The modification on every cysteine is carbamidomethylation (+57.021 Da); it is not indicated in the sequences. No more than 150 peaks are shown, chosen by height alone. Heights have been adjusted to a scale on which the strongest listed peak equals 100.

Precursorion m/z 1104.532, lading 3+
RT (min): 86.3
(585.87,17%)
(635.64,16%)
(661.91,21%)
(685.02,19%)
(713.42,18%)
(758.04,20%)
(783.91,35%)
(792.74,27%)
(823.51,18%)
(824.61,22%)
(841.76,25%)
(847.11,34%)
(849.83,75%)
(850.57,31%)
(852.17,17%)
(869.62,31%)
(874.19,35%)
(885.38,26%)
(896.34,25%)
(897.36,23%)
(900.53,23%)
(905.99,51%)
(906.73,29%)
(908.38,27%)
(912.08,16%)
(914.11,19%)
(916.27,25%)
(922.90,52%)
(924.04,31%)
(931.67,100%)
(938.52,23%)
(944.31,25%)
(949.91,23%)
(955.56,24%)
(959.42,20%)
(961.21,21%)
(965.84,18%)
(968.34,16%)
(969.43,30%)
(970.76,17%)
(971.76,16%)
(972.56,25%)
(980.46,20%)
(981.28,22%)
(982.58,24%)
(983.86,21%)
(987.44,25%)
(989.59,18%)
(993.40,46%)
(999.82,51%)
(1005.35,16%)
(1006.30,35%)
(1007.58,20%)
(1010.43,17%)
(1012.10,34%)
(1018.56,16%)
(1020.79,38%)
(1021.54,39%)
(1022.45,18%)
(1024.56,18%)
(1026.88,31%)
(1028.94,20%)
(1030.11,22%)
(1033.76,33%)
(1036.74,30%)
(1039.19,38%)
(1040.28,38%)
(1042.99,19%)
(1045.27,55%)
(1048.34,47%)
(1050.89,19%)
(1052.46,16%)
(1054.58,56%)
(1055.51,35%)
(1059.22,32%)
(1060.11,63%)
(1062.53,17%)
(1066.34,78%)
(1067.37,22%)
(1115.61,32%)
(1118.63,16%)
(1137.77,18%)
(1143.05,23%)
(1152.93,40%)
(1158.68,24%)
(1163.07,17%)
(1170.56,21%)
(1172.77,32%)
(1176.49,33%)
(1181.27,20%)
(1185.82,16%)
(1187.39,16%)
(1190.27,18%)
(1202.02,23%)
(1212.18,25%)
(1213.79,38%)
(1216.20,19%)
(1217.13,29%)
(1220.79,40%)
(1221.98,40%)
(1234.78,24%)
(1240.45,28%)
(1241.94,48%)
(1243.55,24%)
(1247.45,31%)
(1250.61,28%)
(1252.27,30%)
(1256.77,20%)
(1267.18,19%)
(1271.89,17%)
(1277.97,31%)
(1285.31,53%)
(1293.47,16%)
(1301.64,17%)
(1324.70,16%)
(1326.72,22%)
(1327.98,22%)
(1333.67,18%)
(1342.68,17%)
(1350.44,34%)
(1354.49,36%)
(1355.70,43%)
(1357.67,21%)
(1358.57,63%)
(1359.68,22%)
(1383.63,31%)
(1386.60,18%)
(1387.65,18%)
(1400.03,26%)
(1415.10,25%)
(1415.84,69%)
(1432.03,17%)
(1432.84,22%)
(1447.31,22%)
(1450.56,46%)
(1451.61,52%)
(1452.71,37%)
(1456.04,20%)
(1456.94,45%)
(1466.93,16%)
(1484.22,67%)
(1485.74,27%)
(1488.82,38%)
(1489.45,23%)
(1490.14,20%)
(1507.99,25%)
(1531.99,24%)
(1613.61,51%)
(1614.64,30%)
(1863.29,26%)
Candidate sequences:
  DTKGPEIRTGLTVGGTDYPISSGHEM[Oxidation]IFTTD [99%]
Modified residues: oxidation on M26
Chemical formula: C142H223N37O52S
Monoisotopic mass: 3310.5664 Da
Matched intensity: 20%
Bond coverage: 12 of 30
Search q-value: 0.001
Protein: Pyruvate kinase (pyk1, Q10208)
Neutral mass: 3310.574 Da
Stretches of unproven order: D1-K3, G4-E6, I7-V13, G14-D17, P19-I20, G23-H24, T29-D31
Marked peaks: y9 at 1066.34; y11 +SS at 1240.45; y13 +PI at 1450.56; y14 +Y at 1613.61; y18 2+ at 972.56; y25 2+ at 1342.68; y28 2+ +GPE at 1484.22; b13 2+ at 685.02; b17 2+ at 849.83; b18 2+ +Y at 931.67; b20 2+ +PI at 1036.74; b24 2+ at 1220.79; b25 2+ +E at 1285.31; b26 2+ +M[Oxidation] at 1358.57; b27 2+ +I at 1415.10; b28 2+ +F at 1488.82; b9-H2O or b19 2+ at 980.46; y9 M+1 at 1067.37; y13 M+1 at 1451.61; y14 M+1 at 1614.64

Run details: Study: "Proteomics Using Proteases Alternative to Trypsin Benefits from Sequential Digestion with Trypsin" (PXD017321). Source organism: Schizosaccharomyces pombe OY26. Conditions of this sample: strain: oy26; material: whole cell lysate; extract: in-gel digest with AspN. Peptides were produced with Asp-N as the protease. Acquisition details: instrument LTQ Orbitrap Elite, fragmentation CID. Fragments were measured at unit resolution, so match them within 0.5 m/z.